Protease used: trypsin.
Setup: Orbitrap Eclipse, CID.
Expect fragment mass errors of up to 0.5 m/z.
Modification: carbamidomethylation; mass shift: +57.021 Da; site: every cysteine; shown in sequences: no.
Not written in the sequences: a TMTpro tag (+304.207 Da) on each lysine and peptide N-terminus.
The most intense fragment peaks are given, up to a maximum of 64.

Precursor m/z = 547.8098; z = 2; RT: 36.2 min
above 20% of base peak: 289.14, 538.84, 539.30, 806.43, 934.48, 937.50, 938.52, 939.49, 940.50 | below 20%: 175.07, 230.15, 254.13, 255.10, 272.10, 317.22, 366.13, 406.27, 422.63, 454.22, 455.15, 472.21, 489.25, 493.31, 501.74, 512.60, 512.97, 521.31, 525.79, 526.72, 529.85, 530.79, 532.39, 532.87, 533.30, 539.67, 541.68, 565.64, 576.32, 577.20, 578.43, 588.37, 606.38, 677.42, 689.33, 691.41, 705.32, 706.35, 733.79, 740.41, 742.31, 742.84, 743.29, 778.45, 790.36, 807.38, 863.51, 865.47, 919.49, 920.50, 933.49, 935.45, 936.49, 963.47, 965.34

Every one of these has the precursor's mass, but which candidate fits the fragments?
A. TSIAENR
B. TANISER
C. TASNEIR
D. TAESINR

Candidate A: TSIAENR.

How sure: 99%
Identified fragments: 175.07: y1; 272.10: y2-NH3; 289.14: y2; 406.27: b1; 489.25: y4; 493.31: b2; 538.84: p-H2O++; 578.43: a3; 588.37: b3-H2O; 606.38: b3; 677.42: b4; 689.33: y6; 778.45: a5; 806.43: b5; 807.38: b5 M+1; 920.50: b6